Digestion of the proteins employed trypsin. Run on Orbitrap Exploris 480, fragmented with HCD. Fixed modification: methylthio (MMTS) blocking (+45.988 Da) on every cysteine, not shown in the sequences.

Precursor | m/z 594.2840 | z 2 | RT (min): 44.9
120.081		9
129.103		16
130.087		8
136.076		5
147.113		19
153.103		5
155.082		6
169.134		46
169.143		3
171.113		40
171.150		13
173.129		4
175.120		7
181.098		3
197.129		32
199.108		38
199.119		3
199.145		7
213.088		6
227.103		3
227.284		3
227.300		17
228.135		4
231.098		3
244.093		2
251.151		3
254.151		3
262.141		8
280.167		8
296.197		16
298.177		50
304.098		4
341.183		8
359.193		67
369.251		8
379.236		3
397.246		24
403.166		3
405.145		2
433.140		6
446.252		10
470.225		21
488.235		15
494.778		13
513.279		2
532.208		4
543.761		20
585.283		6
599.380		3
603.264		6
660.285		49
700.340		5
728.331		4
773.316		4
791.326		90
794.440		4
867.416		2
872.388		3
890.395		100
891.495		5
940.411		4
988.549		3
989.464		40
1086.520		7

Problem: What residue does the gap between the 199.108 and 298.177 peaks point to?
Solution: Gap: 99.069 | Match: valine (V) | Residue mass: 99.068

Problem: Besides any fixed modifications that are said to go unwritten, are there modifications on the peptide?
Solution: No, there is none to report.

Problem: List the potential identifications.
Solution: TPVVMGDEPDK
Match confidence: secure, 99%

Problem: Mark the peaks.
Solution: 129.103: y1-H2O | 130.087: y1-NH3 | 147.113: y1 | 169.134: int PV-CO | 171.113: a2 | 171.150: int VV-CO | 181.098: b2-H2O | 197.129: int PV | 199.108: b2 | 199.145: int VV | 213.088: int PD | 227.103: int EP | 262.141: y2 | 280.167: b3-H2O | 296.197: int PVV | 298.177: b3 | 304.098: int MGD | 341.183: y3-H2O | 359.193: y3 | 369.251: a4 | 379.236: b4-H2O | 397.246: b4 | 403.166: int VMGD | 433.140: int MGDE | 470.225: y4-H2O | 488.235: y4 | 543.761: y10^2 | 585.283: prec-H2O^2 | 603.264: y5 | 660.285: y6 | 700.340: b7 | 773.316: y7-H2O | 791.326: y7 | 872.388: y8-H2O | 890.395: y8 | 989.464: y9 | 1086.520: y10

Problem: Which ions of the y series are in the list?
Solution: y1, y2, y3, y4, y5, y6, y7, y8, y9 and y10.

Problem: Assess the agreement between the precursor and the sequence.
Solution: Error in ppm: -0.5 (calculated m/z 594.2843).

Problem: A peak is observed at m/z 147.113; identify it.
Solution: m/z 147.113 = y1; the last residue (K), charge 1+.